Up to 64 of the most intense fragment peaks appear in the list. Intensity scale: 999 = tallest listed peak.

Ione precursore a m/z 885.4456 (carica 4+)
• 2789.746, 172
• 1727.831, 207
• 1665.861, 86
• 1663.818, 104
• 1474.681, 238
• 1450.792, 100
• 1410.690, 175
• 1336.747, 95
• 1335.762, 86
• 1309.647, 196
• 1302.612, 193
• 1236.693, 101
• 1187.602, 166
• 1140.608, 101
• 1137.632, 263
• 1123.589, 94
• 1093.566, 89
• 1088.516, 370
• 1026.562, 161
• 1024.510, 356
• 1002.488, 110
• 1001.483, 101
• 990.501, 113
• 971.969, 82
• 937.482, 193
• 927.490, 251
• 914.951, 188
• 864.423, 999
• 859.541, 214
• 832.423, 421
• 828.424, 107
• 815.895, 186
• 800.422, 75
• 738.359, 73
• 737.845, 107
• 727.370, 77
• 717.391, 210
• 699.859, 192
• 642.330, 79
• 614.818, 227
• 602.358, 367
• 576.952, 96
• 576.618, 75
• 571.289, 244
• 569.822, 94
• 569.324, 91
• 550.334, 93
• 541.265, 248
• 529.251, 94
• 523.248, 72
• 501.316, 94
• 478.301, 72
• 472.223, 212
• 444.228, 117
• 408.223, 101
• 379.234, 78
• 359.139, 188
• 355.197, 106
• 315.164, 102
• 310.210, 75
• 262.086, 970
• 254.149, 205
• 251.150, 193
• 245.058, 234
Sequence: M(ox)NPLVSVLHLYDVVNTPGVTADVSHM(ox)DTGAVVR (98%)
Modified residues: oxidation on M1 and oxidation on M26 | Molecular formula: C153H248N42O50S2 | Precursor mass error: -1.8 ppm | Share of listed intensity explained: 66% | Cleavages seen: 17 of 32 | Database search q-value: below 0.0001 | Measured neutral mass: 3537.753 Da
Matched peaks: 245.058 is b2-17 | 251.150 is internal-LH | 254.149 is internal-PGV | 262.086 is b2 | 310.210 is internal-PLV | 315.164 is internal-VNT | 355.197 is internal-TPGV | 359.139 is b3 | 408.223 is b4-64 | 444.228 is a4 | 472.223 is b4 | 501.316 is y5 | 541.265 is internal-PGVTAD | 571.289 is b5 | 576.618 is y17^3 | 576.952 is y17^3 iso1 | 602.358 is y6 | 699.859 is b12^2 | 717.391 is y7 | 737.845 is y14^2 | 800.422 is y8-64 | 815.895 is y16^2 | 864.423 is y8 | 914.951 is y18^2 | 937.482 is y9-64 | 971.969 is y19^2 | 990.501 is b9-17 | 1001.483 is y9 | 1002.488 is y9 iso1 | 1088.516 is y10 | 1123.589 is y11-64 | 1302.612 is y12 | 1309.647 is y13-64 | 1410.690 is y14-64 | 1474.681 is y14 | 1727.831 is y17

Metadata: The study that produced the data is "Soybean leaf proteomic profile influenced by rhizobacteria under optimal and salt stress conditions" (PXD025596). The sample was obtained from Glycine max. Sample conditions: material: leaf; setting: growth chamber, vermiculite; time: 28 days after planting. Digestion of the proteins employed trypsin. Data acquired on Q Exactive HF.